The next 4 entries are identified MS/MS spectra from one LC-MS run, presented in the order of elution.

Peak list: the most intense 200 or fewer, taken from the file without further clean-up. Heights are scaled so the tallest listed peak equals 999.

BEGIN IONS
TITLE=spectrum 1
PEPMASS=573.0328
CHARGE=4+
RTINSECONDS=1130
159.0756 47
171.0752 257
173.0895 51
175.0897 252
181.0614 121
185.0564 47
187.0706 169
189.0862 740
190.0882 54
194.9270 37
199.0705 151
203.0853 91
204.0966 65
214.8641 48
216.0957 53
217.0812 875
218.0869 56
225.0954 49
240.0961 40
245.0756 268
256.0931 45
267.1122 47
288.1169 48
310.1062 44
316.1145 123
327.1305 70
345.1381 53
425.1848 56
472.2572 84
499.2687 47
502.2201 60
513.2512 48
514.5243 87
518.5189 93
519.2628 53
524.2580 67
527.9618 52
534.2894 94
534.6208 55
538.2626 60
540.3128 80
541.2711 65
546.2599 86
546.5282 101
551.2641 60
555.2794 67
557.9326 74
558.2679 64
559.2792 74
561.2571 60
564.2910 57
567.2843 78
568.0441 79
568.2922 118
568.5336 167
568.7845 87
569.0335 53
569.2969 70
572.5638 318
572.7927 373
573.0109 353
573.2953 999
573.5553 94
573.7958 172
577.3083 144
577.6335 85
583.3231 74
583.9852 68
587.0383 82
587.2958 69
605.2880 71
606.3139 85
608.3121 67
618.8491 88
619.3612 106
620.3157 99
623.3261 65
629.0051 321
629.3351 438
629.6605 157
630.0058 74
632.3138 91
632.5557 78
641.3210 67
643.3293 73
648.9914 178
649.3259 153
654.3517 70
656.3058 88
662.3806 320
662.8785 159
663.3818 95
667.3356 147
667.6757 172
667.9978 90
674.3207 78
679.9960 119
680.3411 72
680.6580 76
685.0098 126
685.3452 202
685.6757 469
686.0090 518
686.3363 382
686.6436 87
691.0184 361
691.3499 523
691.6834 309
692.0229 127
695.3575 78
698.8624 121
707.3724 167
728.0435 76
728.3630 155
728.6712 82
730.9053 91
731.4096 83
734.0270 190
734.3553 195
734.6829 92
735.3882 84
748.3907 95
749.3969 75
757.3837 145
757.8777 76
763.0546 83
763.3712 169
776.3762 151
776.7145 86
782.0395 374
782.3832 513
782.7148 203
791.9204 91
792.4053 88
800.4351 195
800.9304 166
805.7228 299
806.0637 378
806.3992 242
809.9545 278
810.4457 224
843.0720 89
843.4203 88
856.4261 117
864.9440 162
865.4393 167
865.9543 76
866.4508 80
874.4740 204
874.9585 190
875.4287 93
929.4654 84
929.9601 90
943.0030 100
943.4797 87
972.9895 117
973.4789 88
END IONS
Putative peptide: SEQSEESVGGRVAERKQVENA (0.90)
Cleavages seen: 8 of 20
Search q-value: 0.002
Ion assignments:
m/z 187.0706: y2-NH3+
m/z 189.0862: a2+
m/z 190.0882: a2+ isotope
m/z 199.0705: b2-H2O+
m/z 204.0966: y2+
m/z 217.0812: b2+
m/z 218.0869: b2+ isotope
m/z 316.1145: y3-NH3+
m/z 327.1305: b3-H2O+
m/z 345.1381: b3+
m/z 568.5336: precursor-H2O++++
m/z 568.7845: precursor-NH3++++
m/z 569.0335: precursor-NH3++++ isotope
m/z 648.9914: y18+++
m/z 649.3259: y18+++ isotope
m/z 698.8624: y13-NH3++
m/z 707.3724: y13++
m/z 734.0270: b20+++
m/z 734.3553: b20+++ isotope
m/z 734.6829: b20+++ 2nd isotope
m/z 748.3907: y14-NH3++
m/z 791.9204: y15-NH3++
m/z 800.4351: y15++
m/z 800.9304: y15++ isotope
m/z 856.4261: b16-H2O++
m/z 864.9440: y16++
m/z 865.4393: y16++ isotope
m/z 929.4654: b17++
m/z 929.9601: b17++ isotope
m/z 972.9895: y18++

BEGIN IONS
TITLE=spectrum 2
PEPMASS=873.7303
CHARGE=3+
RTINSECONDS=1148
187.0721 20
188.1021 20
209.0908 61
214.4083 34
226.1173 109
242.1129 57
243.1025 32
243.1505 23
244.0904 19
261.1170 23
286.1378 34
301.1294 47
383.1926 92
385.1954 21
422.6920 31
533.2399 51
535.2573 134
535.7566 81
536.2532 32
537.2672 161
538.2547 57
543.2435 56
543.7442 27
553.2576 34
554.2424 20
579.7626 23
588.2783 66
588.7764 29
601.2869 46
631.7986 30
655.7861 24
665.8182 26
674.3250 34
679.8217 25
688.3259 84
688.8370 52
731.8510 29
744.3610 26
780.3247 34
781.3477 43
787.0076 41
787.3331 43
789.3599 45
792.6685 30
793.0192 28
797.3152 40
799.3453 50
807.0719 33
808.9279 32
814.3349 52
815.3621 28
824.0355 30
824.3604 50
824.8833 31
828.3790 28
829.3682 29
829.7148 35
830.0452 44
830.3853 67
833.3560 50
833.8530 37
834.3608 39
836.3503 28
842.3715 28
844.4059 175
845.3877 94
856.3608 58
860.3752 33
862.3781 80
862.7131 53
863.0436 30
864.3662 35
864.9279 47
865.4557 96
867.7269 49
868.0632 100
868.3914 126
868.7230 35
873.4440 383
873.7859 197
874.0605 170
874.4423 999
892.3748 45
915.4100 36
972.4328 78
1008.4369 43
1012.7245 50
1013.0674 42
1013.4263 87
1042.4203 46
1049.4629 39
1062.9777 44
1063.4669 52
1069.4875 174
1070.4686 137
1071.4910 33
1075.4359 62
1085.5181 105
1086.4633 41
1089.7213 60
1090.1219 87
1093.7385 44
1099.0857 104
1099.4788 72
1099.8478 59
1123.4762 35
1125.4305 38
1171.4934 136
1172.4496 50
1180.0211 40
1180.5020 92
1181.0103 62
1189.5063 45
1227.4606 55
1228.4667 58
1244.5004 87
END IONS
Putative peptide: NKKDDTKETDSLSDEVTHNSNQN (0.90)
Cleavages seen: 8 of 22
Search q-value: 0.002
Ion assignments:
m/z 226.1173: b2-NH3+
m/z 244.0904: y2-NH3+
m/z 261.1170: y2+
m/z 579.7626: b10-NH3++
m/z 588.2783: b10++
m/z 588.7764: b10++ isotope
m/z 601.2869: b5+
m/z 679.8217: b12-NH3++
m/z 688.3259: b12++
m/z 731.8510: b13++
m/z 780.3247: y14++
m/z 789.3599: b14++
m/z 797.3152: y7-NH3+
m/z 814.3349: y7+
m/z 867.7269: precursor-H2O+++
m/z 868.0632: precursor-H2O+++ isotope
m/z 868.3914: precursor-H2O+++ 2nd isotope
m/z 868.7230: precursor-H2O+++ 3rd isotope
m/z 1180.0211: b21++
m/z 1180.5020: y21-NH3++
m/z 1181.0103: y21-NH3++ isotope
m/z 1244.5004: y11+

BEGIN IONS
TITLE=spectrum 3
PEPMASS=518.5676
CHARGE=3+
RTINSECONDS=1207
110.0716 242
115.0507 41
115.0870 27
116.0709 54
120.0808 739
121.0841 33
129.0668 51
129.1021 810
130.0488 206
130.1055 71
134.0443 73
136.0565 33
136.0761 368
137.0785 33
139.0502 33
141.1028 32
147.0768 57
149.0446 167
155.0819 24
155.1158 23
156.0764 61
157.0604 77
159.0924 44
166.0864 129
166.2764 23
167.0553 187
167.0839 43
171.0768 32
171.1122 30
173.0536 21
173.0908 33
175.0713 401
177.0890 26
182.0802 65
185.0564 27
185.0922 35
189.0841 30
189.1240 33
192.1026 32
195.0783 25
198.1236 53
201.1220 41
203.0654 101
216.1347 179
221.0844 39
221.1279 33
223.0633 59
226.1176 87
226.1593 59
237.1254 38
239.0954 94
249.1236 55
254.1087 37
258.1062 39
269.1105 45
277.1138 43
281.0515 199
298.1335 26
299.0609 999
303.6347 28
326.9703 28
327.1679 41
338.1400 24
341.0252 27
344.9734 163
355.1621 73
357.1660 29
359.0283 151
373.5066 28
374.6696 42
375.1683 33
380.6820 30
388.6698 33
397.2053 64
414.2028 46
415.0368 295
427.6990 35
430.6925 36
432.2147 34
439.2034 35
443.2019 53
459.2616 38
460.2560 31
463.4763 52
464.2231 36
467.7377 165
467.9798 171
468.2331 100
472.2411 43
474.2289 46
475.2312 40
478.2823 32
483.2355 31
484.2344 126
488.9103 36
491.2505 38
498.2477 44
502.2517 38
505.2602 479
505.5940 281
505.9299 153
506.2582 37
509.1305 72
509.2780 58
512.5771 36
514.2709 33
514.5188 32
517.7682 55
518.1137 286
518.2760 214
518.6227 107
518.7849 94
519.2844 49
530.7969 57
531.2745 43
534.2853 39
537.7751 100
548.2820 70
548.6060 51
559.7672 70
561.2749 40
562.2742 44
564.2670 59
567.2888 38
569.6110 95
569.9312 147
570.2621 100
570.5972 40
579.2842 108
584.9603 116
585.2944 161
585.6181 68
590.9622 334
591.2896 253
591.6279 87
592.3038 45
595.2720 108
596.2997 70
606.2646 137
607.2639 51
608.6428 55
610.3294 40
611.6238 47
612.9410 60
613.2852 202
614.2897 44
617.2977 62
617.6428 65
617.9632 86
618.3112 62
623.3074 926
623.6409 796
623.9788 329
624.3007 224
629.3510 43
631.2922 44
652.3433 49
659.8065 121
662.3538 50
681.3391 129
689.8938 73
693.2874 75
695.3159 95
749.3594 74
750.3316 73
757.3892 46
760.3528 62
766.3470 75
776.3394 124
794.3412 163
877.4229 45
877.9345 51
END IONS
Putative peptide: YNRGDSTFESKSY (0.99)
Cleavages seen: 8 of 12
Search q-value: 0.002
Ion assignments:
m/z 120.0808: immonium F
m/z 121.0841: immonium F isotope
m/z 136.0761: immonium Y
m/z 137.0785: immonium Y isotope
m/z 182.0802: y1+
m/z 269.1105: y2+
m/z 298.1335: y5-H2O++
m/z 303.6347: b5++
m/z 338.1400: b6-H2O++
m/z 380.6820: y6++
m/z 388.6698: b7-H2O++
m/z 397.2053: y3+
m/z 484.2344: y4+
m/z 595.2720: y5-H2O+
m/z 606.2646: b5+
m/z 607.2639: b5+ isotope
m/z 613.2852: y5+
m/z 614.2897: y5+ isotope
m/z 693.2874: b6+
m/z 760.3528: y6+
m/z 766.3470: a7+
m/z 776.3394: b7-H2O+
m/z 794.3412: b7+

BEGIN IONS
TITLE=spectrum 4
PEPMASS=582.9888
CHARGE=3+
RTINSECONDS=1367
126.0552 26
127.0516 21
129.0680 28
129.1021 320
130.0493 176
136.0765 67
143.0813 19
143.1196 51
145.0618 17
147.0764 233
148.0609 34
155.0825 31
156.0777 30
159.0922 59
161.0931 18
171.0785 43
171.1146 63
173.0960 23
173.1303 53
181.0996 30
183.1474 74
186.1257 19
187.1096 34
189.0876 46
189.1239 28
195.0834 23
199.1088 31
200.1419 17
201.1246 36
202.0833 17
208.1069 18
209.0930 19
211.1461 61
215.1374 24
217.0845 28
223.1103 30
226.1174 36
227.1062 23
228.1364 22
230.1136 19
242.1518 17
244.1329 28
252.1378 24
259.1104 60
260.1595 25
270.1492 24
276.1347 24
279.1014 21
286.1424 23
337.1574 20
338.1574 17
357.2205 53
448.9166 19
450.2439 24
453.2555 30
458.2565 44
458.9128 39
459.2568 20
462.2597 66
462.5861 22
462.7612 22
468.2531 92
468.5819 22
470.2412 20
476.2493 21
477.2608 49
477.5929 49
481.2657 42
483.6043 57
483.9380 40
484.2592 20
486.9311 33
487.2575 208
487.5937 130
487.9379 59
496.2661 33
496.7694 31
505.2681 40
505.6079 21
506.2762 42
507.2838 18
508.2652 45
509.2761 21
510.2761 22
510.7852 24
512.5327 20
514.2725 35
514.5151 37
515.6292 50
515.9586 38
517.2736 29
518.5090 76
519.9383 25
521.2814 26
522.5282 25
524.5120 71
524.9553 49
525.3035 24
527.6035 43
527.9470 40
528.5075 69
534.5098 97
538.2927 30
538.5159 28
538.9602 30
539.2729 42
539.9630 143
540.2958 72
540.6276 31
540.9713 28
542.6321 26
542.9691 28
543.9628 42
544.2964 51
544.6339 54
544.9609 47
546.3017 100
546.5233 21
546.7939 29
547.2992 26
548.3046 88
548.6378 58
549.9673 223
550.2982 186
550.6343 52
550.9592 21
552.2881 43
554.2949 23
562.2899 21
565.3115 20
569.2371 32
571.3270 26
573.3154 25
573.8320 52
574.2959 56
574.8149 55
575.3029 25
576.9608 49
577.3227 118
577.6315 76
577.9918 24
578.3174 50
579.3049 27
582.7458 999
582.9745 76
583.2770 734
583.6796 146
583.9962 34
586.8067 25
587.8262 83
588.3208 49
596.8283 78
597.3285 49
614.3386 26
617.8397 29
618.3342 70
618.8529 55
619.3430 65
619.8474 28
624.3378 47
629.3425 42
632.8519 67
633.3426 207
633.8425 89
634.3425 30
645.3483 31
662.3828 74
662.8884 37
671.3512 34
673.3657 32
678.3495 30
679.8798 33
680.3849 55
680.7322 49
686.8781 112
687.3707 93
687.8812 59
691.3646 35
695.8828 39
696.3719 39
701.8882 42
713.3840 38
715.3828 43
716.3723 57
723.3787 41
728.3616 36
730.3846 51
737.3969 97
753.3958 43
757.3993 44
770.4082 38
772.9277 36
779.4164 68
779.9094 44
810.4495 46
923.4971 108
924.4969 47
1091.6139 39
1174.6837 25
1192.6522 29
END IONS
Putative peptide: TVLTRHSQPATPTPLQ (0.90)
Cleavages seen: 9 of 15
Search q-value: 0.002
Ion assignments:
m/z 130.0493: y1-NH3+
m/z 147.0764: y1+
m/z 173.1303: a2+
m/z 201.1246: b2+
m/z 242.1518: y2-H2O+
m/z 260.1595: y2+
m/z 357.2205: y3+
m/z 453.2555: b8-H2O++
m/z 458.2565: y4+
m/z 459.2568: y4+ isotope
m/z 462.2597: b8++
m/z 462.7612: b8++ isotope
m/z 510.7852: b9++
m/z 538.2927: y5-NH3+
m/z 546.3017: b10++
m/z 577.3227: precursor-NH3+++
m/z 587.8262: b11-H2O++
m/z 588.3208: b11-NH3++
m/z 596.8283: b11++
m/z 597.3285: b11++ isotope
m/z 645.3483: b12++
m/z 686.8781: b13-H2O++
m/z 687.3707: b13-NH3++
m/z 695.8828: b13++
m/z 923.4971: b8+
m/z 924.4969: b8+ isotope
m/z 1091.6139: b10+
m/z 1192.6522: b11+

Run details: Sample from Homo sapiens. Sample conditions: material: blood serum; clinical group: healthy; extract: endogenous peptides (below 10 kDa ultrafiltrate, C18 desalted). Enzyme field: none; sample not digested. Analysis was carried out on Q Exactive HF.